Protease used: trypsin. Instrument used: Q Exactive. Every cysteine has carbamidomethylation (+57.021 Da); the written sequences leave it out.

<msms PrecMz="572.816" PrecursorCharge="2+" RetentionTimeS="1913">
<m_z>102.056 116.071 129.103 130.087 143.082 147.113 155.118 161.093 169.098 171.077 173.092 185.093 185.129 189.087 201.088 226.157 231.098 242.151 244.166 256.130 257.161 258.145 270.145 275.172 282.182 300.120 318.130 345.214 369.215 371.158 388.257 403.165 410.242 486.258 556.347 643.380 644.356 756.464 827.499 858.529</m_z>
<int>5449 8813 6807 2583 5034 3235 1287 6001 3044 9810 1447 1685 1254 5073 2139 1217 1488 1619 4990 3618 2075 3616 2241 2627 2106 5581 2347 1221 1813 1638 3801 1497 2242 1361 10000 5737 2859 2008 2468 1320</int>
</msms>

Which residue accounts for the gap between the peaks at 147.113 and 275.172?
The match is glutamine (Q): gap 128.059, residue mass 128.059.

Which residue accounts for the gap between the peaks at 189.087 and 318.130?
Here the gap is 129.043, a match for glutamate (E) with its residue mass of 129.043.

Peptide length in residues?
It contains 11 residues.

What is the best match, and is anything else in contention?
STEALSPALQK
Match probability: 99%
Alternatives: none

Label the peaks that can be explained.
imm(E)	102.056
y1-18	129.103
y1-17	130.087
y1	147.113
a2	161.093
internal-PA	169.098
b2-18	171.077
internal-EA-28	173.092
internal-SP	185.093
internal-AL	185.129
b2	189.087
internal-EA	201.088
internal-TE	231.098
internal-LQ	242.151
internal-SPA	256.130
y2-18	257.161
y2-17	258.145
y2	275.172
internal-PAL	282.182
b3-18	300.120
b3	318.130
internal-ALSP	369.215
b4-18	371.158
y3	388.257
internal-PALQ	410.242
y5	556.347
y6	643.380
y7	756.464
y8	827.499

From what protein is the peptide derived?
Flavin-dependent thymidylate synthase (thyX, A0AAE6IWR5, Treponema phagedenis), residues 132 to 142.

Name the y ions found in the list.
y1, y2, y3, y5, y6, y7 and y8.

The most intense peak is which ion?
The ion at m/z 556.347 is y5, corresponding to the last 5 residues (PALQK), charge 1+.